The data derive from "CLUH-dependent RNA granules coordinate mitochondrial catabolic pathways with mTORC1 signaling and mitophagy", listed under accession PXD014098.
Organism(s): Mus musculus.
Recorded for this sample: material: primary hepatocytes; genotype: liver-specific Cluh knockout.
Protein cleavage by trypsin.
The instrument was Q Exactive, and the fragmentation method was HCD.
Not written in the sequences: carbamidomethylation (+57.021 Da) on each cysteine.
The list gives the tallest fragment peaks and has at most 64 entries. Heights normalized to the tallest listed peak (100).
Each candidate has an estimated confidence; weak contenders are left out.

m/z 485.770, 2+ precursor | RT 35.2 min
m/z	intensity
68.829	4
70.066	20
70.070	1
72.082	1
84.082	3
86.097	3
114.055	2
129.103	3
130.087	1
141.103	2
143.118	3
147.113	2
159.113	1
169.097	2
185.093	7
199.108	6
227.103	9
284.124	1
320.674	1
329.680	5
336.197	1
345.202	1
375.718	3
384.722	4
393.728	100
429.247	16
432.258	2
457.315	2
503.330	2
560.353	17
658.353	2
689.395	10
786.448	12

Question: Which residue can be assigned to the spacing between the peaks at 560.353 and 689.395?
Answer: They sit 129.042 apart, and that matches glutamate (E) (residue mass 129.043).

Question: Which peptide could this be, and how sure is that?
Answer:
* (+42.01)-AAPEGSLRK | almost certain, 99%

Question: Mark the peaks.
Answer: y1 (147.11); y4 (503.33); y5 (560.35); y6 (689.40); y6(2+) (345.20); y7 (786.45); y7(2+) (393.73); y8(2+) (429.25); b1 (114.06); b2 (185.09); y1-18 (129.10); y1-17 (130.09); y6-18(2+) (336.20); y7-18(2+) (384.72); internal AP-28 (141.10); internal AP (169.10); internal PE-28 (199.11); internal PE (227.10); internal PEG (284.12); Imm-P (70.07); Imm-K-17 (84.08); Imm-L/I (86.10)

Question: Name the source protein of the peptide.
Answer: Lipase maturation factor 1 (Lmf1, Q3U3R4), residues 9 to 17.

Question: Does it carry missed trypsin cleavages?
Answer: Missed cleavage count: 1; located after R8.

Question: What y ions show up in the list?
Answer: y1, y4, y5, y6, y7 and y8.

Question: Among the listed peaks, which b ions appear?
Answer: b1 and b2.